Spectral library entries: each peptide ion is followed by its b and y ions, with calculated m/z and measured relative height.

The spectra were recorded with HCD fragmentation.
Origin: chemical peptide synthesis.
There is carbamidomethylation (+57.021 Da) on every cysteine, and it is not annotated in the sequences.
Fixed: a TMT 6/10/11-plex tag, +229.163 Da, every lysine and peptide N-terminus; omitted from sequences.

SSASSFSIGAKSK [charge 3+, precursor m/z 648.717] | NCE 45
317.202	45	b_1
376.276	66	y_1
404.234	56	b_2
446.305	7	y_4 2+
463.308	66	y_2
474.816	23	y_5 2+
475.271	49	b_3
531.358	13	y_6 2+
562.303	51	b_4
574.874	5	y_7 2+
649.335	100	b_5
741.422	8	b_11 2+
796.404	41	b_6
820.566	14	y_3
883.436	65	b_7
891.603	7	y_4
948.624	43	y_5
996.520	19	b_8
1053.541	29	b_9
1061.708	11	y_6
1124.578	20	b_10
1148.740	15	y_7
1295.809	7	y_8

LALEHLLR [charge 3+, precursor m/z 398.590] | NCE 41
175.119	49	y_1
269.677	9	y_4 2+
288.203	21	y_2
343.254	66	b_1
397.242	1	b_5 2+
401.287	37	y_3
414.291	100	b_2
527.375	29	b_3
538.346	16	y_4
656.418	14	b_4
667.389	5	y_5
780.473	2	y_6
851.510	2	y_7

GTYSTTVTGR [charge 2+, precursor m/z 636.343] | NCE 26
175.119	90	y_1
232.140	13	y_2
287.192	22	b_1
333.188	19	y_3
388.239	38	b_2
551.303	27	b_3
721.384	30	y_7
739.382	23	b_5
840.430	68	b_6
884.447	44	y_8
939.498	100	b_7
985.495	39	y_9
1097.568	63	b_9

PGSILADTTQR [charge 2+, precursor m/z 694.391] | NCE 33
175.119	33	y_1
303.178	4	y_2
384.244	7	b_2
404.225	4	y_3
471.276	16	b_3
505.273	100	y_4
584.361	23	b_4
620.300	6	y_5
691.337	9	y_6
697.445	24	b_5
768.482	14	b_6
804.421	10	y_7
883.509	62	b_7
917.505	5	y_8
984.556	7	b_8
1004.537	3	y_9
1061.559	7	y_10
1085.604	5	b_9
1213.663	7	b_10

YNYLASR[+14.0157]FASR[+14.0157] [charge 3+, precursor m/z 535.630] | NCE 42
189.135	68	y_1
247.640	1	y_4 2+
276.167	8	y_2
332.698	3	y_5 2+
347.204	21	y_3
376.214	2	y_6 2+
393.234	27	b_1
411.733	5	y_7 2+
468.275	4	y_8 2+
494.272	49	y_4
507.276	100	b_2
549.806	8	y_9 2+
556.309	4	b_7 2+
606.828	12	y_10 2+
629.843	1	b_8 2+
665.361	3	b_9 2+
670.340	71	b_3
708.877	5	b_10 2+
783.424	18	b_4
854.461	10	b_5
941.493	5	b_6

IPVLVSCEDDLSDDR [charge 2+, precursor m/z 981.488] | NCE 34
175.119	21	y_1
290.146	35	y_2
343.254	100	b_1
405.173	2	y_3
440.307	3	b_2
492.205	3	y_4
539.375	10	b_3
605.289	25	y_5
652.460	12	b_4
720.316	17	y_6
751.528	10	b_5
810.365	6	y_14 2+
835.343	3	y_7
838.560	3	b_6
1124.416	4	y_9
1211.448	16	y_10
1242.660	4	b_9
1310.516	9	y_11
1357.687	6	b_10
1423.601	6	y_12
1522.669	3	y_13
1619.722	51	y_14

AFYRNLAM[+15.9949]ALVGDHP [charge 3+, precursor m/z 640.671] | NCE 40
116.071	100	y_1
253.130	18	y_2
301.207	31	b_1
384.224	27	b_4 2+
425.178	8	y_4
441.245	20	b_5 2+
448.276	24	b_2
497.787	18	b_6 2+
524.246	4	y_5
533.306	45	b_7 2+
606.823	59	b_8 2+
611.339	33	b_3
637.330	4	y_6
642.342	80	b_9 2+
698.884	43	b_10 2+
748.418	14	b_11 2+
776.929	6	b_12 2+
834.443	39	b_13 2+
881.483	4	b_5
994.567	4	b_6
1065.604	6	b_7

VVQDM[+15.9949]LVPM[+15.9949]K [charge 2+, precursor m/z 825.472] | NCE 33
329.239	45	b_1
376.276	16	y_1
428.307	29	b_2
556.366	100	b_3
620.364	68	y_3
671.393	38	b_4
719.432	7	y_4
818.428	12	b_5
832.516	3	y_5
931.512	14	b_6
979.552	3	y_6
1030.580	29	b_7
1222.637	2	y_8
1321.706	2	y_9

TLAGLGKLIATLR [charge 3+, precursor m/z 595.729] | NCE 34
175.119	100	y_1
287.190	4	y_5 2+
288.203	8	y_2
331.218	34	b_1
389.251	4	y_3
444.302	20	b_2
460.288	7	y_4
515.339	18	b_3
522.361	9	y_7 2+
550.366	49	b_7 2+
550.871	50	y_8 2+
572.361	23	b_4
573.372	13	y_5
606.908	70	b_8 2+
607.413	38	y_9 2+
635.924	38	y_10 2+
663.450	50	b_9 2+
671.443	39	y_11 2+
685.445	9	b_5
686.456	11	y_6
698.968	46	b_10 2+
727.985	58	y_12 2+
749.492	58	b_11 2+
806.034	44	b_12 2+

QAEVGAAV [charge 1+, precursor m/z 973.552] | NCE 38
189.123	2	y_2
358.229	61	b_1
429.266	40	b_2
558.308	100	b_3
657.377	21	b_4
714.398	29	b_5
785.435	16	b_6
856.473	5	b_7

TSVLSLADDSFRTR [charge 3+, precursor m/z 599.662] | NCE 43
175.119	39	y_1
216.638	3	y_3 2+
276.167	21	y_2
290.172	5	y_4 2+
331.218	17	b_1
333.688	93	y_5 2+
391.201	56	y_6 2+
418.250	58	b_2
432.268	2	y_3
448.715	2	y_7 2+
484.233	4	y_8 2+
517.318	100	b_3
540.775	3	y_9 2+
579.336	3	y_4
584.291	6	y_10 2+
630.402	56	b_4
640.833	6	y_11 2+
666.368	15	y_5
690.367	1	y_12 2+
717.434	49	b_5
733.884	5	y_13 2+
761.409	2	b_12 2+
781.395	8	y_6
811.933	2	b_13 2+
830.518	5	b_6
896.422	2	y_7
901.556	2	b_7
967.459	4	y_8
1016.583	4	b_8
1131.609	2	b_9
1167.575	2	y_10

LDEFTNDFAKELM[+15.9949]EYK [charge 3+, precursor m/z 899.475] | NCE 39
343.254	39	b_1
376.276	61	y_1
458.281	100	b_2
539.339	49	y_2
587.324	41	b_3
668.382	24	y_3
707.904	5	y_7 2+
734.392	22	b_4
743.423	2	y_8 2+
815.417	5	y_4
816.957	10	y_9 2+
820.440	32	b_10 2+
835.440	12	b_5
884.962	44	b_11 2+
928.501	7	y_5
941.504	17	b_12 2+
949.483	7	b_6
1057.544	2	y_6
1064.510	44	b_7
1079.543	5	b_14 2+
1211.578	7	b_8
1282.615	7	b_9

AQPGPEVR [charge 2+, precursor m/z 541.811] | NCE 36
175.119	51	y_1
274.187	100	y_2
301.207	35	b_1
429.266	82	b_2
583.340	33	b_4
654.357	41	y_6
809.435	65	b_6
908.504	13	b_7